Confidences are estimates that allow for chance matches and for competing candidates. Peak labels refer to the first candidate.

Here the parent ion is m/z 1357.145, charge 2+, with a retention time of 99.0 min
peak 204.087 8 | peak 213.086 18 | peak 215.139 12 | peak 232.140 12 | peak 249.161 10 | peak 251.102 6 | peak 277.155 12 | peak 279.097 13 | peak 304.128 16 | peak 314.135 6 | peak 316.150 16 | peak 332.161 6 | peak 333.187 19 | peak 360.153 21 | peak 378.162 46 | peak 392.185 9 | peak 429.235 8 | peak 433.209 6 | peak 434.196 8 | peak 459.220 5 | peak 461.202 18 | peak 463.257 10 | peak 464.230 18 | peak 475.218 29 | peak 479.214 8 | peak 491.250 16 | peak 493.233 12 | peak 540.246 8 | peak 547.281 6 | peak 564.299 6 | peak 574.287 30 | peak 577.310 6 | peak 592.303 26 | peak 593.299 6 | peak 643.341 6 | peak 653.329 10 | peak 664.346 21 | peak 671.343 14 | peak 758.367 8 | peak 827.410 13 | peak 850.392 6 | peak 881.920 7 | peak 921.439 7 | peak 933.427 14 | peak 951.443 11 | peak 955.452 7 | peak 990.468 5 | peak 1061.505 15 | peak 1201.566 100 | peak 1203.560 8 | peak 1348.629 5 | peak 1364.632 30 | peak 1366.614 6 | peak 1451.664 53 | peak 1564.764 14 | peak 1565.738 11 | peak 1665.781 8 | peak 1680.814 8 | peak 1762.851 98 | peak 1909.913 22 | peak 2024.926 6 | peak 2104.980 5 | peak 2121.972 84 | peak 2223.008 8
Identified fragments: 232.140 y2 | 333.187 y3 | 464.230 y4 | 577.310 y5 | 664.346 y6 | 827.410 y7 | 990.468 y8 | 1201.566 y10 | 1364.632 y11 | 1451.664 y12 | 1564.764 y13 | 1665.781 y14 | 1762.851 y15 | 881.920 y15++ | 1909.913 y16 | 955.452 y16++ | 2024.926 y17 | 2121.972 y18 | 1061.505 y18++ | 2223.008 y19 | 378.162 b3 | 491.250 b4 | 592.303 b5 | 951.443 b8 | 2104.980 y18-NH3 | 360.153 b3-H2O | 574.287 b5-H2O | 671.343 b6-H2O | 933.427 b8-H2O | 463.257 a4 | 564.299 a5 | 1348.629 prec-NH3++ | 213.086 internal-PD | 215.139 internal-LT | 249.161 internal-YL-CO | 251.102 internal-SY | 277.155 internal-YL | 279.097 internal-DY | 314.135 internal-TPD | 332.161 internal-SLM | 433.209 internal-SLMT | 461.202 internal-TPDF | 493.233 internal-DYLT
Possible peptides:
#1 VDYLTPDFPTLSYPNYYSLMTGR - 99%
Chemical formula: C126H181N27O38S
Theoretical neutral mass: 2712.2782 Da
Cleavages seen: 18 of 22
Protein's organism: Bos taurus

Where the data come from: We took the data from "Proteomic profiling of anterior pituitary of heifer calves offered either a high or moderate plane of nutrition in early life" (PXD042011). The sample under study is from Bos taurus. Experimental condition: material: anterior pituitary; time: 21 weeks of age. Digestion was done with trypsin. Data were collected with HCD fragmentation on Q Exactive HF.